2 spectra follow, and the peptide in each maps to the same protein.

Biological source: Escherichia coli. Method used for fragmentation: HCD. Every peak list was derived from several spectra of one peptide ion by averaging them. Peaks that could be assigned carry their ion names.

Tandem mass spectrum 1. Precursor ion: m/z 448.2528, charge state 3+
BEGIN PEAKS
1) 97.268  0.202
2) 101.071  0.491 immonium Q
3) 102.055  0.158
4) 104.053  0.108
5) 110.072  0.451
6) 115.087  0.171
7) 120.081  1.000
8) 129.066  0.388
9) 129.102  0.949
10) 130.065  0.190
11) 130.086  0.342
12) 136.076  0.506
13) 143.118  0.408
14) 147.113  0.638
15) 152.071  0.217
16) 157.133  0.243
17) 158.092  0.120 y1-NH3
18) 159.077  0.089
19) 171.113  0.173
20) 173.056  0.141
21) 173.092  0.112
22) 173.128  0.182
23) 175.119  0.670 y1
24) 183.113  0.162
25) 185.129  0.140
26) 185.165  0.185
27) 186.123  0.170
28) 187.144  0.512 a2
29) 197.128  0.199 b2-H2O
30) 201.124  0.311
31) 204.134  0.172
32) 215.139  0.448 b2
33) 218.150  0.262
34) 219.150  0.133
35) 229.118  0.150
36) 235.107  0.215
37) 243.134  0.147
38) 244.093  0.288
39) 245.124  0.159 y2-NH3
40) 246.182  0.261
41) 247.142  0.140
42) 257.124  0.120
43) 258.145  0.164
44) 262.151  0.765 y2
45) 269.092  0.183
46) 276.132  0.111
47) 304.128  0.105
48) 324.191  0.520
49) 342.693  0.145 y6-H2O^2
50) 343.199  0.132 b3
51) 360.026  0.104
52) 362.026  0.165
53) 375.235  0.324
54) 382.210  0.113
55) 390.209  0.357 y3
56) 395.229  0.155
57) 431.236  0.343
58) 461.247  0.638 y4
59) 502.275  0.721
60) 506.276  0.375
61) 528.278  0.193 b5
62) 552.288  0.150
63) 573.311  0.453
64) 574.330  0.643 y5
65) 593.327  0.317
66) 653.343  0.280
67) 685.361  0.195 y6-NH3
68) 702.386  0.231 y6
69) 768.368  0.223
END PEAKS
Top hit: TLQQGIQLAQSR, confident, 99%

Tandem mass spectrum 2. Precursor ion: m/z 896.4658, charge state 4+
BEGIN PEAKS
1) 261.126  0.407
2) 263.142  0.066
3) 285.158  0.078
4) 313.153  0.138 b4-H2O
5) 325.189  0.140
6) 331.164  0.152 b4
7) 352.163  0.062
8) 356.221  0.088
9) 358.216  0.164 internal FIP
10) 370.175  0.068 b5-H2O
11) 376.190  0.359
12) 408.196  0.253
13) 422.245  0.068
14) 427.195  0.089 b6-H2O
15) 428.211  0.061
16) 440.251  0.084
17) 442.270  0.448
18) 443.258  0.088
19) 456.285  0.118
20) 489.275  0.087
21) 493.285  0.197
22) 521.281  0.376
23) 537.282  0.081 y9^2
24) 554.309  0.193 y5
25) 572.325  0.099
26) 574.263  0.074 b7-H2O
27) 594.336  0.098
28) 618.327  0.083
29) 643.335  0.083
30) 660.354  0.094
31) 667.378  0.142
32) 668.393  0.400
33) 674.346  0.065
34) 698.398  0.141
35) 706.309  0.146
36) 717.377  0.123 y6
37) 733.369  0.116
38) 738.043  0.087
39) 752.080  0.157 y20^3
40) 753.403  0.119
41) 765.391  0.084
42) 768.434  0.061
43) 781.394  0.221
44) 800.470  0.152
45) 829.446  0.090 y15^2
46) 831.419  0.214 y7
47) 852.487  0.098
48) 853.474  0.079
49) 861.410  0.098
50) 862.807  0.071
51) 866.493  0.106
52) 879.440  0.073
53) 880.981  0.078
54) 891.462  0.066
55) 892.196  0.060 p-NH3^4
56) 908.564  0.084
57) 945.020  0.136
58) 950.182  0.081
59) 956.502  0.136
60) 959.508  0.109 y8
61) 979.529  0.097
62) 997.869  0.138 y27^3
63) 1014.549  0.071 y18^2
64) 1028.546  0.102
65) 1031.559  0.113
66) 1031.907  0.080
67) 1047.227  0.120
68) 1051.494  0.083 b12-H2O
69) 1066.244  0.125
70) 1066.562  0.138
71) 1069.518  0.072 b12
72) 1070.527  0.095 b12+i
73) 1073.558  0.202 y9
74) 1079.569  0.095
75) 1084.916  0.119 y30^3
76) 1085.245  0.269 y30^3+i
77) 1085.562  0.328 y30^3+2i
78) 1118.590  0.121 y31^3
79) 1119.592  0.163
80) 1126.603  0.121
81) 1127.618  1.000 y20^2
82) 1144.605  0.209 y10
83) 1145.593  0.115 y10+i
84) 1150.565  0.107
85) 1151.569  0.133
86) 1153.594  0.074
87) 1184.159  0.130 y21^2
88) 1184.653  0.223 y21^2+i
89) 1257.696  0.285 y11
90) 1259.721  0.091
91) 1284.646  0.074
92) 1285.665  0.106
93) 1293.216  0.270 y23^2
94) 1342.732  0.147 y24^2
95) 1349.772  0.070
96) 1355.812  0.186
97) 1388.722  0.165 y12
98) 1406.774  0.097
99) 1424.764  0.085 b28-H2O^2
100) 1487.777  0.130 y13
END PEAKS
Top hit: TGATGGFGSYVAFIPEKELGIVMLANKNYPNPAR, confident, 99%

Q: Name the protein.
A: Beta-lactamase (ampC, P00811).

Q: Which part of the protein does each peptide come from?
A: TLQQGIQLAQSR (263-274), TGATGGFGSYVAFIPEKELGIVMLANKNYPNPAR (332-365).

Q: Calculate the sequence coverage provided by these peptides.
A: 12% (46 of 377 residues).